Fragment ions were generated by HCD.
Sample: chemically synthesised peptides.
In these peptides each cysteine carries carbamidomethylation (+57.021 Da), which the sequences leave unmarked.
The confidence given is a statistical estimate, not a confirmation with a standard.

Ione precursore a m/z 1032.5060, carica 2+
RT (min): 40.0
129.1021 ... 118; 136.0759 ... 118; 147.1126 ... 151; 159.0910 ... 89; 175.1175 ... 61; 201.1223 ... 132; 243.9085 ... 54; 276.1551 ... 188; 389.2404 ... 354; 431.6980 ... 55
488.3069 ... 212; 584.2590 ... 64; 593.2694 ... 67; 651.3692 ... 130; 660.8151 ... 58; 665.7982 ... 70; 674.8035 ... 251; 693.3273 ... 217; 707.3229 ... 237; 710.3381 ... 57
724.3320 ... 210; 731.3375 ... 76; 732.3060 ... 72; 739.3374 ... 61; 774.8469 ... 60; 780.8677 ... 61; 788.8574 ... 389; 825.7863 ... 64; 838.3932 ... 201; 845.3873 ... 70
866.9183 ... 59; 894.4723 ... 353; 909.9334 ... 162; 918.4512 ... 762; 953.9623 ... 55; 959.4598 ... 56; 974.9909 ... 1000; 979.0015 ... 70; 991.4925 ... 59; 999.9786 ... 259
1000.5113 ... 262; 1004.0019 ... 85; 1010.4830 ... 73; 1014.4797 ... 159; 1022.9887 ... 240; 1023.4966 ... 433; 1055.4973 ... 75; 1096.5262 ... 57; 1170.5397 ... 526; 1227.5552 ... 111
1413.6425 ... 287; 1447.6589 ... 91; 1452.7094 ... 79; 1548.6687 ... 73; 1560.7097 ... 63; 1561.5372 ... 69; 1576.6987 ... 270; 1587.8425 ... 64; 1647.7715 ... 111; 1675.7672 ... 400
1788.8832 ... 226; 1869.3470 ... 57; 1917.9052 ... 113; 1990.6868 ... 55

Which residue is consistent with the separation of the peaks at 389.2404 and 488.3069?
The gap equals 99.0665 and corresponds to valine (V), which has a residue mass of 99.0684.

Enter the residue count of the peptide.
18 residues in total.

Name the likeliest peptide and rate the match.
DLPNATARESDGWYVLEK (0.99)

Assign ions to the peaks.
129.1021: y1-H2O
136.0759: Imm-Y
147.1126: y1
159.0910: Imm-W
201.1223: a2
276.1551: y2
389.2404: y3
488.3069: y4
651.3692: y5
707.3229: b13^2
788.8574: b14^2
838.3932: b15^2
894.4723: y7
909.9334: y16-NH3^2
918.4512: y16^2
959.4598: b17^2
974.9909: y17^2
991.4925: y8-H2O
1023.4966: prec-H2O^2
1055.4973: b10
1096.5262: y9
1170.5397: b11
1227.5552: b12
1413.6425: b13
1452.7094: y12
1576.6987: b14
1647.7715: a15
1675.7672: b15
1917.9052: b17

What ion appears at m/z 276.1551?
It is y2 at m/z 276.1551: the last 2 residues (EK), charge 1+.